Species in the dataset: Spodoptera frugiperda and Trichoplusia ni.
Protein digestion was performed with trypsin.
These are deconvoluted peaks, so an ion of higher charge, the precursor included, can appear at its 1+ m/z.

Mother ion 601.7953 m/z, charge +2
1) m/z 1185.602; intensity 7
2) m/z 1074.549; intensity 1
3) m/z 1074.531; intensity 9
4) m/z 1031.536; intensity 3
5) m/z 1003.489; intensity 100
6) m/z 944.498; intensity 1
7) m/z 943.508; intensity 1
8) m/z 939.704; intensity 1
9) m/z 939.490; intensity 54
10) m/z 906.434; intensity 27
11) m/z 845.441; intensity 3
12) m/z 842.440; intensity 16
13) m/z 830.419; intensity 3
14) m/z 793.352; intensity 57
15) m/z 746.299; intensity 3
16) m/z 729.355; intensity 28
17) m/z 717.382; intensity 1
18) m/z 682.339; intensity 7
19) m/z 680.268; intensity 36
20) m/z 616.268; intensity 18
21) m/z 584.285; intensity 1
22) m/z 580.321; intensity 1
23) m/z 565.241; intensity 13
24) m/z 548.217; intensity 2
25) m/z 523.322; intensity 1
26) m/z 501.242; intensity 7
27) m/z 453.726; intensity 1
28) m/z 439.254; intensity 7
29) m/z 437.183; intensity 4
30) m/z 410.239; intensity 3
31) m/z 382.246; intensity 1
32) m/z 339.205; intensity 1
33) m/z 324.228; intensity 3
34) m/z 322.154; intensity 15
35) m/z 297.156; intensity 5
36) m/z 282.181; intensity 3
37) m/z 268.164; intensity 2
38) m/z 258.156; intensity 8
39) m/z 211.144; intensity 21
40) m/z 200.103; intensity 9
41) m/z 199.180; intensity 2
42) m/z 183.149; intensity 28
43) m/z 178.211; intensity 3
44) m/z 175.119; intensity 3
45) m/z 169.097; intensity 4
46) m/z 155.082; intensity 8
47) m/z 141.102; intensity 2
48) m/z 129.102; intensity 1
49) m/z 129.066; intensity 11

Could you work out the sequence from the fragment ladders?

The precursor sits at m/z 601.7953 with charge 2+, so the neutral mass is 1201.576 Da.

y series | from C-terminus | start H2O + H+ (19.018):
y1 175.119: +156.101 = R
y2 322.154: +147.035 = M(+15.99)
y3 437.183: +115.029 = D
y4 565.241: +128.058 = Q
y5 680.268: +115.027 = D
y6 793.352: +113.084 = L/I
y7 906.434: +113.082 = L/I
y8 1003.489: +97.055 = P
y9 1074.531: +71.042 = A
Step from the last y ion to MH+: 128.05 = maybe Q, or A + G; order not shown

b series | from N-terminus | start H+ (1.007):
b? 129.066: +128.059 = maybe Q, or A + G; order not shown
b? 200.103: +71.037 = A
b? 297.156: +97.053 = P
b? 410.239: +113.083 = L/I
b? 523.322: +113.083 = L/I

Combined: [gap 128.059]APLLDQDM(+15.99)R. These steps give only the mass of each gap. L = Leu or Ile.

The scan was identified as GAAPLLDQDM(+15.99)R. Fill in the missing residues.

128.059: GA, 128.059 by calculation
Calculated mass 1201.576 Da; observed 1201.576 Da.

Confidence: very high
Labelled peaks:
| m/z | ion |
|---|---|
| 175.119 | y1 |
| 322.154 | y2 |
| 437.183 | y3 |
| 565.241 | y4 |
| 680.268 | y5 |
| 793.352 | y6 |
| 906.434 | y7 |
| 453.726 | y7^2 |
| 1003.489 | y8 |
| 1074.531 | y9 |
| 129.066 | b2 |
| 200.103 | b3 |
| 297.156 | b4 |
| 410.239 | b5 |
| 523.322 | b6 |
| 258.156 | y2-CH4SO |
| 501.242 | y4-CH4SO |
| 548.217 | y4-NH3 |
| 616.268 | y5-CH4SO |
| 729.355 | y6-CH4SO |
| 842.440 | y7-CH4SO |
| 939.490 | y8-CH4SO |
| 382.246 | a5 |
| 141.102 | AP-CO internal |
| 169.097 | AP internal |
| 183.149 | PL-CO internal |
| 211.144 | PL internal |
| 282.181 | APL internal |
| 324.228 | PLL internal |
| 439.254 | PLLD internal |
| 682.339 | PLLDQD internal |